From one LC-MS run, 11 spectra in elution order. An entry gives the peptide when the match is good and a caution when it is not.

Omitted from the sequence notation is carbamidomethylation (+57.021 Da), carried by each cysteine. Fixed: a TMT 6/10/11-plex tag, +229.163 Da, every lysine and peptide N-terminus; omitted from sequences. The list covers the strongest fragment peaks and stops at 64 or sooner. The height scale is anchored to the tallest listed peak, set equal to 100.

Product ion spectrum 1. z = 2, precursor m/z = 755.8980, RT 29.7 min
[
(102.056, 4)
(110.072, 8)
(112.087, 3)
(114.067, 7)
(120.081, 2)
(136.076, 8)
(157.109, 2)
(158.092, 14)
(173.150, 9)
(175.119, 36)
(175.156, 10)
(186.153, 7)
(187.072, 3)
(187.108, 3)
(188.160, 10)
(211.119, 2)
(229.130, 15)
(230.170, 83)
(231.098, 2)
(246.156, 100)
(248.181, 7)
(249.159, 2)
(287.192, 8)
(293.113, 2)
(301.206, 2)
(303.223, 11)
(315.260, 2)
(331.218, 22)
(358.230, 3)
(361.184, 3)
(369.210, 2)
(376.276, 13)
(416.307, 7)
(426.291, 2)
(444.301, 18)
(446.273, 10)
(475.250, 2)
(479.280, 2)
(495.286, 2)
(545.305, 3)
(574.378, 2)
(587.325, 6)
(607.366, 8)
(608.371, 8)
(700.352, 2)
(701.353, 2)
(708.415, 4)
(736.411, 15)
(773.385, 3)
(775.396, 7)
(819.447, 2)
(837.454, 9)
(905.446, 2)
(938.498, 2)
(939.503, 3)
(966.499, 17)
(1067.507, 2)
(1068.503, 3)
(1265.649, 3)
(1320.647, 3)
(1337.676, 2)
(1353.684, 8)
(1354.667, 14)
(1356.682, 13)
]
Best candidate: TLYETELADAR (prob. 99%)
Peak assignments: y2 at 246.156 | tag ion at 230.170 | y1 at 175.119 | b1 at 331.218 | b2 at 444.301 | b6 at 966.499 | y2-NH3 at 229.130 | b4 at 736.411 | y1-NH3 at 158.092 | a1 at 303.223 | b5 at 837.454 | immonium Y at 136.076 | b3 at 607.366 | a2 at 416.307 | y7 at 775.396 | a4 at 708.415 | immonium E at 102.056 | y5 at 545.305 | y3 at 361.184 | immonium R-NH3 at 112.087 | internal AD at 187.072 | y9 iso1 at 1068.503 | b9 at 1265.649 | b5-H2O at 819.447 | y9 at 1067.507 | y1-H2O at 157.109 | b2-H2O at 426.291 | internal ET at 231.098 | internal YE at 293.113

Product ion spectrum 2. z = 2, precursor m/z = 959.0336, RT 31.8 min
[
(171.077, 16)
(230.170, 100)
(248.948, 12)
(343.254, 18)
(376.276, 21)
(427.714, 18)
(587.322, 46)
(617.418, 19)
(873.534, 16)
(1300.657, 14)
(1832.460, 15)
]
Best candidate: IEDEQSLGAQLQK (prob. 90%)
Peak assignments: tag ion at 230.170 | b3 at 587.322 | y1 at 376.276 | y3 at 617.418 | b1 at 343.254 | y6 at 873.534 | b10 at 1300.657

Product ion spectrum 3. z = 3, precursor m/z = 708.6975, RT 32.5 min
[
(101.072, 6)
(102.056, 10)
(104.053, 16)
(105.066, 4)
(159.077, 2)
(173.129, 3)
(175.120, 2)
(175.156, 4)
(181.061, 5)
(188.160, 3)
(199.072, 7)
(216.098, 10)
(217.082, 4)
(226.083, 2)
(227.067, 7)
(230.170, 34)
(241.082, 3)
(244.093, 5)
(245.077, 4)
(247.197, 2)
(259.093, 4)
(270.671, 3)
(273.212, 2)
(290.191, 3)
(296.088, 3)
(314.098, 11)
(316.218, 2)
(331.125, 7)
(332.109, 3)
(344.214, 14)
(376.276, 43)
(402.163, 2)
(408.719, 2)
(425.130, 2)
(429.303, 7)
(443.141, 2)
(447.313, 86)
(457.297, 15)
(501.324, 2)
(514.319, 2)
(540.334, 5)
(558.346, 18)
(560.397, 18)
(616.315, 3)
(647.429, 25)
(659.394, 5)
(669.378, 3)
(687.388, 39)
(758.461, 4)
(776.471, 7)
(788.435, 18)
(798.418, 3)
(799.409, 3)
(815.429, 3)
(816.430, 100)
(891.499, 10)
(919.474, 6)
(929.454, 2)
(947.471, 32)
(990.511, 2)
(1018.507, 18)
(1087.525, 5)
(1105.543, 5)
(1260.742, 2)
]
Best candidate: NLTEEMASQDESIAK (prob. 99%)
Peak assignments: b5 at 816.430 | y2 at 447.313 | y1 at 376.276 | b4 at 687.388 | tag ion at 230.170 | b6 at 947.471 | y4 at 647.429 | y3 at 560.397 | a5 at 788.435 | b7 at 1018.507 | b3 at 558.346 | immonium M at 104.053 | b2 at 457.297 | b1 at 344.214 | internal DES-H2O at 314.098 | immonium E at 102.056 | internal SQ at 216.098 | y6 at 891.499 | internal ES-H2O at 199.072 | internal DE-H2O at 227.067 | y5 at 776.471 | internal SQD at 331.125 | a2 at 429.303 | a6 at 919.474 | immonium Q at 101.072 | b8 at 1105.543 | a4 at 659.394 | b8-H2O at 1087.525 | b3-H2O at 540.334 | internal QD at 244.093 | internal ES at 217.082 | internal DE at 245.077 | internal EE at 259.093 | y5-H2O at 758.461 | b5-H2O at 798.418 | internal EE-H2O at 241.082 | b4-H2O at 669.378 | internal DES at 332.109 | b5-NH3 at 799.409 | internal AS at 159.077 | a1 at 316.218 | internal ASQD at 402.163 | b6-H2O at 929.454 | a7 at 990.511

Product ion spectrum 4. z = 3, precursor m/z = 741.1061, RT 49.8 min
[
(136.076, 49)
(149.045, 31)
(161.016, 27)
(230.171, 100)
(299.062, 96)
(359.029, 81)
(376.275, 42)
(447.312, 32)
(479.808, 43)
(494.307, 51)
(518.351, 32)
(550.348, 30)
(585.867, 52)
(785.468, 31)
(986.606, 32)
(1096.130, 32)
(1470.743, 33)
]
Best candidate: KAEAQLAYELQAAK (prob. 90%)
Peak assignments: tag ion at 230.171 | b7^2 at 585.867 | immonium Y at 136.076 | y1 at 376.275 | b5 at 986.606 | y3 at 518.351 | y2 at 447.312 | b6^2 at 550.348

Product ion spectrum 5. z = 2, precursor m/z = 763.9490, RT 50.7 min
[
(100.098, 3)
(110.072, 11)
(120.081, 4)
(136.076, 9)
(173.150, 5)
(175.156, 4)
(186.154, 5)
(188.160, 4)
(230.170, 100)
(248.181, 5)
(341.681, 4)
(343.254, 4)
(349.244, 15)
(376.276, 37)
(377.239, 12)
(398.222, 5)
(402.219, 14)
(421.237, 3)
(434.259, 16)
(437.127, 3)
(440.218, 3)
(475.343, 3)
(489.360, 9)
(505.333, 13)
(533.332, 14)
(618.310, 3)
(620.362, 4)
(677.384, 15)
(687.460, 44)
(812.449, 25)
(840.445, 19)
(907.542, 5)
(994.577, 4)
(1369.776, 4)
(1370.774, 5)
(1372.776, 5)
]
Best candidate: FGVSGYPTLK (prob. 99%)
Peak assignments: tag ion at 230.170 | y4 at 687.460 | y1 at 376.276 | a6 at 812.449 | b6 at 840.445 | b2 at 434.259 | b5 at 677.384 | a1 at 349.244 | b3 at 533.332 | a3 at 505.333 | b1 at 377.239 | immonium Y at 136.076 | y2 at 489.360 | y6 at 907.542 | immonium F at 120.081 | y7 at 994.577 | b4 at 620.362

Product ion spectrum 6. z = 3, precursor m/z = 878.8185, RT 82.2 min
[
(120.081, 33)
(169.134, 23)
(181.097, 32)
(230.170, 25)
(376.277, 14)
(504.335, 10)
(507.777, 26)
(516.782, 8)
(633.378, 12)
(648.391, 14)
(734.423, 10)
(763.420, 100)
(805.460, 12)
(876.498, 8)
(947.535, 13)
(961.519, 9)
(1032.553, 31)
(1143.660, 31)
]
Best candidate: AYLADPTAFAVAAPVAAATEQK (prob. 99%)
Peak assignments: b5 at 763.420 | immonium F at 120.081 | y9 at 1143.660 | b8 at 1032.553 | tag ion at 230.170 | y1 at 376.277 | b4 at 648.391 | y7 at 947.535 | y3 at 633.378 | y5 at 805.460 | y2 at 504.335 | y4 at 734.423 | b7 at 961.519 | y6 at 876.498

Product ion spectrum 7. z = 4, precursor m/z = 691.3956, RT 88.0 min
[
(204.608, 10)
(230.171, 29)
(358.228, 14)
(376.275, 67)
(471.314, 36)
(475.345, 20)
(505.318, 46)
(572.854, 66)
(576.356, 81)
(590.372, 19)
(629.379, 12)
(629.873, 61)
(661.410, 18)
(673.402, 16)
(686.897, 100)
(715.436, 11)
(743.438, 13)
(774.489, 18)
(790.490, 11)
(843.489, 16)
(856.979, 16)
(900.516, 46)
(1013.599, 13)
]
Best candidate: KLELSDNNISGTLETLAEK (prob. 90%)
Peak assignments: b8^2 at 686.897 | y3 at 576.356 | y1 at 376.275 | b6^2 at 572.854 | b7^2 at 629.873 | y2 at 505.318 | tag ion at 230.171 | b12-H2O^2 at 856.979 | b9^2 at 743.438 | y5 at 790.490
Likely co-fragmented peptide: QLPFQGISAQLADVK, charge 3, m/z 691.74; its peaks: b2 at 471.314 | y2 at 475.345 | y3 at 590.372 | y4 at 661.410 | b4 at 715.436 | y5 at 774.489 | b5 at 843.489 | b6 at 900.516 | b7 at 1013.599

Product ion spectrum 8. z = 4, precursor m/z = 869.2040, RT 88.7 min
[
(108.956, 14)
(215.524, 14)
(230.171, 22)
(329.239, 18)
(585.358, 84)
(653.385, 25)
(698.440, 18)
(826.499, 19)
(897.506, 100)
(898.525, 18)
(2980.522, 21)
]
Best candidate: VAANLQAGTCYINNYNVGPVEVPFGGYK (prob. 60%)
Peak assignments: y6 at 897.506 | b4 at 585.358 | y4 at 653.385 | tag ion at 230.171 | b6 at 826.499 | b1 at 329.239 | b5 at 698.440

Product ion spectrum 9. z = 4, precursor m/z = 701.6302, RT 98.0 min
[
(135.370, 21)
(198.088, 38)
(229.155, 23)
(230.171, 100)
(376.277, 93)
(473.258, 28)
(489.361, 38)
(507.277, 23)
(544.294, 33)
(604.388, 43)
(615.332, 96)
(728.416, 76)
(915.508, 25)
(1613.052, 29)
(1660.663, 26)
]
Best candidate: NEAALNTALSENASLSAELADLK (prob. 90%)
Peak assignments: tag ion at 230.171 | b4 at 615.332 | y1 at 376.277 | b5 at 728.416 | y3 at 604.388 | y2 at 489.361 | b3 at 544.294 | b2 at 473.258

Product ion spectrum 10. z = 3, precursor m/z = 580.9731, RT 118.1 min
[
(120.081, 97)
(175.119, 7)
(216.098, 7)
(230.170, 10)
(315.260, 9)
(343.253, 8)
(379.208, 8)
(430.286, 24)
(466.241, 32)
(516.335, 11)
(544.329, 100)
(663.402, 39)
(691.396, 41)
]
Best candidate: ISNFINELDSGFR (prob. 99%)
Peak assignments: b3 at 544.329 | immonium F at 120.081 | b4 at 691.396 | a4 at 663.402 | y4 at 466.241 | b2 at 430.286 | a3 at 516.335 | tag ion at 230.170 | a1 at 315.260 | y3 at 379.208 | b1 at 343.253 | y1 at 175.119

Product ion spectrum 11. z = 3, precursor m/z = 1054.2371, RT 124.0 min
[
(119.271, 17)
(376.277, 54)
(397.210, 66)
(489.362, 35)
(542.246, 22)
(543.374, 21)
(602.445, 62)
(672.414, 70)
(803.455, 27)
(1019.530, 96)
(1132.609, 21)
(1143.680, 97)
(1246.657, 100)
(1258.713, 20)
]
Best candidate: SILEMSELNPALDFLDPLSEDILK (prob. 90%)
Peak assignments: b9 at 1246.657 | y8 at 1143.680 | b7 at 1019.530 | b4 at 672.414 | internal PALD at 397.210 | y3 at 602.445 | y1 at 376.277 | y2 at 489.362 | b5 at 803.455 | internal PLSED at 542.246 | b8 at 1132.609 | b3 at 543.374 | y9 at 1258.713

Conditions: The analysed material came from Danio rerio. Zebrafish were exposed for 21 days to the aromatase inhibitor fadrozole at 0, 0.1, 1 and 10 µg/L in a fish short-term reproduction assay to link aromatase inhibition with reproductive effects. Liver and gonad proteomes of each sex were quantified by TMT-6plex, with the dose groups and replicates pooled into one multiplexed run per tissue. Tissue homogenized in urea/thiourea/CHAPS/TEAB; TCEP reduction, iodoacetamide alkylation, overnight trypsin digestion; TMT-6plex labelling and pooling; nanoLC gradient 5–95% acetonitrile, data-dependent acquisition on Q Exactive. Conditions of this sample: material: testis; time: 21 days exposure. Digestion of the proteins employed trypsin. MS instrument: Q Exactive.